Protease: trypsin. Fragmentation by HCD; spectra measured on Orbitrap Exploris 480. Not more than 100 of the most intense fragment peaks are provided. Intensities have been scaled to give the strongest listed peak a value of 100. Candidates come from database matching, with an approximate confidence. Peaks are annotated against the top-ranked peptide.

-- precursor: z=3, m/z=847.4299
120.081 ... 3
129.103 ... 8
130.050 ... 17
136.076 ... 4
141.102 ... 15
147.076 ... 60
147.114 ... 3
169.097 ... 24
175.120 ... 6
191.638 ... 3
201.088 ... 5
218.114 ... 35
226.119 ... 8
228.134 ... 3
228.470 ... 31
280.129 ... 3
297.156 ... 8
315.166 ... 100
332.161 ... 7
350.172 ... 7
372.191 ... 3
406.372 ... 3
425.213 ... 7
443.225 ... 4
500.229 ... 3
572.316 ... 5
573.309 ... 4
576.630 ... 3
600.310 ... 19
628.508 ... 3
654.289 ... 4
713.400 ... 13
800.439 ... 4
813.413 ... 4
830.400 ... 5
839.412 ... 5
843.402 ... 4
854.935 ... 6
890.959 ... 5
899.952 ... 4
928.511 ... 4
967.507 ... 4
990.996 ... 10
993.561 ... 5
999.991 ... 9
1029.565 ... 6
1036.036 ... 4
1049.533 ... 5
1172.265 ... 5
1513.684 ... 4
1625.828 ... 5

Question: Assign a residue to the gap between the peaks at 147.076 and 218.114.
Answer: A difference of 71.038 is observed; it matches alanine (A), residue mass 71.037.

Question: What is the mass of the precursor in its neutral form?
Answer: 2539.268 Da; that is (m/z − 1.00728) times 3.

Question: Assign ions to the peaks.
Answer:
147.076 → y1 +Q
218.114 → y2 +A
315.166 → y3 +P
443.225 → y4 +Q
350.172 → b3 +TTF
600.310 → b5 +LH
713.400 → b6 +I
800.439 → b7 +S
928.511 → b8 +K
1029.565 → b9 +T
1625.828 → b15
813.413 → b15^2+
999.991 → b20^2+
1049.533 → b21^2+ +V
130.050 → y1-17
201.088 → y2-17
297.156 → y3-18
425.213 → y4-18
332.161 → b3-18
854.935 → b16-18^2+
890.959 → b17-17^2+
990.996 → b20-18^2+
572.316 → a5
141.102 → internal PA-28
169.097 → internal PA
226.119 → internal PQ
228.134 → internal VQ
120.081 → imm. F

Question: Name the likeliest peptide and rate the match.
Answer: TTFLHISKTPQENGATAGSGVQPAQ (high, 99%)

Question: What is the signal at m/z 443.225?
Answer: Assignment for m/z 443.225: y4, i.e. the last 4 residues (QPAQ), charge 1+.

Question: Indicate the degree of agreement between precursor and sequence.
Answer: The error is +0.5 ppm relative to the theoretical m/z of 847.4295.

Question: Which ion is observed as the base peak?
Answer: m/z 315.166 = y3; the last 3 residues (PAQ), charge 1+.

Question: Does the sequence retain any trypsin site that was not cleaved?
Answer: After K8; 1 in total.